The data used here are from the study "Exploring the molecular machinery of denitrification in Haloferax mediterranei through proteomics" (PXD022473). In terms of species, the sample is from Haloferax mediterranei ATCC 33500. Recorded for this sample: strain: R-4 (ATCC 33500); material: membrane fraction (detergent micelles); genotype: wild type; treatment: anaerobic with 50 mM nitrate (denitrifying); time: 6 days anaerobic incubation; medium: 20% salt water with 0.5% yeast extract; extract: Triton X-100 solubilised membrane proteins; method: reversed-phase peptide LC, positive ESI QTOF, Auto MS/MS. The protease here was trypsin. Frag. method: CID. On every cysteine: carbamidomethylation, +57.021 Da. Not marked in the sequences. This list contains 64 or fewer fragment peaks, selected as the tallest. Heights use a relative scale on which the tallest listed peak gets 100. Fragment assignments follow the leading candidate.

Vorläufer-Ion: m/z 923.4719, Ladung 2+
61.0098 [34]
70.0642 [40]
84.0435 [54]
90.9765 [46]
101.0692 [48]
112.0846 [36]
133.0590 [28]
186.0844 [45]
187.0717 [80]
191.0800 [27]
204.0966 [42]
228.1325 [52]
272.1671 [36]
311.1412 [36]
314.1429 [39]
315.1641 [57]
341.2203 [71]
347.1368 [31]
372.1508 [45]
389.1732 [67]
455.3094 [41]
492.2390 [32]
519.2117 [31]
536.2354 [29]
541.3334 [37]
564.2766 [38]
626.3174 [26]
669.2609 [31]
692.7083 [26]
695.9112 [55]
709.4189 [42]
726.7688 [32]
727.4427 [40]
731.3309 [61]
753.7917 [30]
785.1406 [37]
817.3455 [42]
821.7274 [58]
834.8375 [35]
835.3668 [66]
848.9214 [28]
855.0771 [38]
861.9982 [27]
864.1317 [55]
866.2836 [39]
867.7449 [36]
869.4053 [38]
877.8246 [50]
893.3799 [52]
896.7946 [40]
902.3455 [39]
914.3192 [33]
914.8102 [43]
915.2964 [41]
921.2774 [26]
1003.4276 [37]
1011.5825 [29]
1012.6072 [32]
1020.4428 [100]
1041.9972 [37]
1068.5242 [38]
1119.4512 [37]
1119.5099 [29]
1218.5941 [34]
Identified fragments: y1 (133.0590) | y2 (204.0966) | y4 (389.1732) | y8 (835.3668) | y10 (1020.4428) | y11 (1119.5099) | y12 (1218.5941) | b3 (341.2203) | b5 (541.3334) | b7 (727.4427) | b10 (1011.5825) | y2-NH3 (187.0717) | y3-H2O (314.1429) | y4-NH3 (372.1508) | y5-NH3 (519.2117) | y10-NH3 (1003.4276) | b7-H2O (709.4189) | NIS internal (315.1641) | imm. Q-NH3 (84.0435) | imm. Q (101.0692)
Match: LINISSVVGQQGNFGQAN (0.99)
Chemical formula: C79H128N24O27 | Monoisotopic mass: 1844.9381 Da | Bond coverage: 9 of 17 | Neutral mass: 1844.929 Da